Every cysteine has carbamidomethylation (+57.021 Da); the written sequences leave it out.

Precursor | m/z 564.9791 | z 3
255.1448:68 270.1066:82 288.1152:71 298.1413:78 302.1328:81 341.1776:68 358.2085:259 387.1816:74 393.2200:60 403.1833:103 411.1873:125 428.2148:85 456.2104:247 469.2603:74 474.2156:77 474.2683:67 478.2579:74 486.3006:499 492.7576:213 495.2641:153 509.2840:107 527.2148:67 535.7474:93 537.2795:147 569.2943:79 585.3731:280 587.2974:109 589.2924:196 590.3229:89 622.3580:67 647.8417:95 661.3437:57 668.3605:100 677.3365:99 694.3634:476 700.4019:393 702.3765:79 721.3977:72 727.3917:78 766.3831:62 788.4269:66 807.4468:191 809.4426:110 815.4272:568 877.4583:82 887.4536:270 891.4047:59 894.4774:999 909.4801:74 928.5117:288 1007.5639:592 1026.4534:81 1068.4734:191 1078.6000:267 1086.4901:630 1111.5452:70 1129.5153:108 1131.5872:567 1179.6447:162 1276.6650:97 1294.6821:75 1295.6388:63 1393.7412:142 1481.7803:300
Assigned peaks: 302.1328: int(SVD), 341.1776: y3-NH3, 358.2085: y3, 403.1833: int(SVDT), 495.2641: y4, 590.3229: y11++, 647.8417: y12++, 668.3605: b13++, 677.3365: y6-NH3, 694.3634: y6, 788.4269: y15-H2O++, 807.4468: y7, 877.4583: y8-NH3, 894.4774: y8, 1007.5639: y9, 1078.6000: y10, 1179.6447: y11, 1276.6650: y12-H2O, 1294.6821: y12, 1393.7412: y13
Assignment: VLSVDTALSIQAHPNK, probability 99%
Calculated monoisotopic mass: 1691.9206 Da
Precursor error: -3.0 ppm
Intensity explained: 37%
Cleavages seen: 10 of 15
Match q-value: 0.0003
From protein: Mannose-6-phosphate isomerase (Mpi, Q924M7)
Position in protein: 100-115
Taxon: Mus musculus
Stretches of unproven order: V1-S3, Q11-A12, P14-K16

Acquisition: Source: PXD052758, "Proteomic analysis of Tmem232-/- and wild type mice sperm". Derived from Mus musculus. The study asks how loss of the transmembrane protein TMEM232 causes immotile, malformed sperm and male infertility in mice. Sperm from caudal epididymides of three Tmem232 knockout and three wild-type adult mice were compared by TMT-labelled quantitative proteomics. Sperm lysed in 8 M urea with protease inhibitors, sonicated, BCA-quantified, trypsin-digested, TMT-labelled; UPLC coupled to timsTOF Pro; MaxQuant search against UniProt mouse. Sample conditions: material: sperm from caudal epididymis; time: 8 weeks old; multiplexed genotypes: Tmem232 knockout and wild type. The proteins had been digested by trypsin. Spectrometer: timsTOF Pro. Fragments with a clear isotope pattern were recalculated as singly charged ions.